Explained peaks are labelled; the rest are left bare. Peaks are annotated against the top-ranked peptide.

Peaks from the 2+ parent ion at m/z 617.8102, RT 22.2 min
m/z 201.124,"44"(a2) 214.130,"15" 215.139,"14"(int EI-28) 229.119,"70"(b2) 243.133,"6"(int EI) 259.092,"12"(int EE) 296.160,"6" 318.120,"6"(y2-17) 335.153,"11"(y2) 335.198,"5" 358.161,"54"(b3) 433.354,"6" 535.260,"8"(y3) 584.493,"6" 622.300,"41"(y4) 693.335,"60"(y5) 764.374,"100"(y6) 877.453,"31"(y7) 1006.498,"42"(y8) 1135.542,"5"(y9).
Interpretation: VEEIAASK(+72.02)C(+57.02)R (confidence 90%)
Modifications: lactylation on K8 and carbamidomethylation on C9
Elemental formula: C50H87N15O19S
Precursor mass error: +2.8 ppm
Matched intensity: 93%
Backbone bonds with an ion: 8 of 9
Protein: Large ribosomal subunit protein eL20 (RPL18A, Q02543)

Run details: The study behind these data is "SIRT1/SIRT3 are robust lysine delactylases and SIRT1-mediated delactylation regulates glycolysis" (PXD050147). Derived from Homo sapiens. Protease used: trypsin. Which instrument and fragmentation? Q Exactive HF and HCD.